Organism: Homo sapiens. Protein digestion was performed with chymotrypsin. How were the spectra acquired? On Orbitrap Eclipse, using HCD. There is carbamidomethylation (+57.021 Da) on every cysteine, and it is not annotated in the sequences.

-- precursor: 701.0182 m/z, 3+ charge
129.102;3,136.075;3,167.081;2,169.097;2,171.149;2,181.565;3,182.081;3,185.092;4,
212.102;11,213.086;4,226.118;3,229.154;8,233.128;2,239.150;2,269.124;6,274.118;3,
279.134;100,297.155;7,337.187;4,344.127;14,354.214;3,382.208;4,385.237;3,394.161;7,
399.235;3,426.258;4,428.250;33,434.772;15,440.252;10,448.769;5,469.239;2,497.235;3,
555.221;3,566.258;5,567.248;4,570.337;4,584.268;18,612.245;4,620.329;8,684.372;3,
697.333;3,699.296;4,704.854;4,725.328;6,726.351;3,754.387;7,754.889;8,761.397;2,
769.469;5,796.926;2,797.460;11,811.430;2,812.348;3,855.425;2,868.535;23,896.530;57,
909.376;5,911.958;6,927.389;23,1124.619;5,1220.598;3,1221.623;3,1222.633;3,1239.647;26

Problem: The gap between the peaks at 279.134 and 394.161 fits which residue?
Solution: A residue mass of 115.027, that of aspartate (D), matches the observed gap of 115.027.

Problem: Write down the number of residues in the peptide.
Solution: Number of residues: 19.

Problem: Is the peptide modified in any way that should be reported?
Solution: Negative.

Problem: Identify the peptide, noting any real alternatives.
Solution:
1. VRDAKNLVPMDPNGLSDPY	99%

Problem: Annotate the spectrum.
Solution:
imm(Y) 136.075
y1 182.081
int. DP-CO 185.092
int. PN 212.102
int. DP 213.086
b2-NH3 239.150
int. PNG 269.124
y2 279.134
int. PMD 344.127
int. PNGL 382.208
y3 394.161
b7++ 399.235
b8-NH3++ 440.252
b8++ 448.769
int. PNGLS 469.239
int. PMDPN 555.221
b5 570.337
int. PNGLSD 584.268
int. PMDPNG 612.245
b11++ 620.329
b6 684.372
b14++ 754.387
b14++ M+1 754.889
a7 769.469
b7 797.460
a8 868.535
b8 896.530
b17++ 911.958
b10 1124.619
b11-NH3 1222.633
b11 1239.647

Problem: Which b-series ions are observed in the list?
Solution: b5, b6, b7, b8, b10, b11, b14 and b17.

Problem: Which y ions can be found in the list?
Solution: y1, y2 and y3.

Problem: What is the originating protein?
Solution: Protein kinase C beta type (PRKCB, P05771), residues 177 to 195.